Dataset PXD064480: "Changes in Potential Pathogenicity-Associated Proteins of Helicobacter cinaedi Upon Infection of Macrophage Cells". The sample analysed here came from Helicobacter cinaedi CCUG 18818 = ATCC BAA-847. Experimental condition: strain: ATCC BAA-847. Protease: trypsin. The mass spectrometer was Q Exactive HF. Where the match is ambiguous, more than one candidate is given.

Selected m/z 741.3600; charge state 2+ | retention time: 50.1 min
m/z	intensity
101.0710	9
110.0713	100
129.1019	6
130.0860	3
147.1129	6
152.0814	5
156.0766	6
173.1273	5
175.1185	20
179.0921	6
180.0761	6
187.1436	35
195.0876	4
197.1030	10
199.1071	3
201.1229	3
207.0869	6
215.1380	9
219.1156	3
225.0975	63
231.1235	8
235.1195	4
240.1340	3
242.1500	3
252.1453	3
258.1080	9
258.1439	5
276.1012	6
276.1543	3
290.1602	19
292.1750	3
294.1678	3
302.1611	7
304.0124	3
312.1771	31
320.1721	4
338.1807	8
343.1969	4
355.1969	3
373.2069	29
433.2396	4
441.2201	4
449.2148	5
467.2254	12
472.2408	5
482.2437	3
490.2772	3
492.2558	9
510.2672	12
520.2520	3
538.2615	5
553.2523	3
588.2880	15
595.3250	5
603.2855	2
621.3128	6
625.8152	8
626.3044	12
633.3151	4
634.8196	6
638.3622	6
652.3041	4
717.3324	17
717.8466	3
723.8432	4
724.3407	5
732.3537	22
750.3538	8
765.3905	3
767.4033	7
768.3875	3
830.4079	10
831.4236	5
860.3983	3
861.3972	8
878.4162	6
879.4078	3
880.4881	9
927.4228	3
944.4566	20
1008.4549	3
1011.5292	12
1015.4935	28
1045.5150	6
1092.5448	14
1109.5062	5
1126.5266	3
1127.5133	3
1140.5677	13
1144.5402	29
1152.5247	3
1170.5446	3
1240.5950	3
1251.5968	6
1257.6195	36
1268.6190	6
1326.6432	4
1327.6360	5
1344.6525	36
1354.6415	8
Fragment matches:
y1	175.1185
y2	312.1771
y3	441.2201
y4	588.2880
y5	717.3324
y6	830.4079
y7	944.4566
y8	1015.4935
y9	1144.5402
y10	1257.6195
y11	1344.6525
b2	225.0975
b3	338.1807
b4	467.2254
b5	538.2615
b6	652.3041
b7	765.3905
b10	1170.5446
y2-H2O	294.1678
y7-NH3	927.4228
y9-H2O	1126.5266
y9-NH3	1127.5133
y10-NH3	1240.5950
y11-H2O	1326.6432
y11-NH3	1327.6360
b2-H2O	207.0869
b3-H2O	320.1721
b4-H2O	449.2148
b5-H2O	520.2520
b10-H2O	1152.5247
a2	197.1030
a5	510.2672
precursor-H2O++	732.3537
int(SL-CO)	173.1273
int(SL)	201.1229
H immonium	110.0713
Top candidate: HSLEANIEFEHR
ID confidence: confident
Mods: none
Theoretical neutral mass: 1480.7059 Da
Cleavages seen: 11 of 11
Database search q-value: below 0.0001
From protein: ATP synthase subunit b (atpF', A0AAI8MMW9)
Position in protein: 124-135
Taxon: Helicobacter cinaedi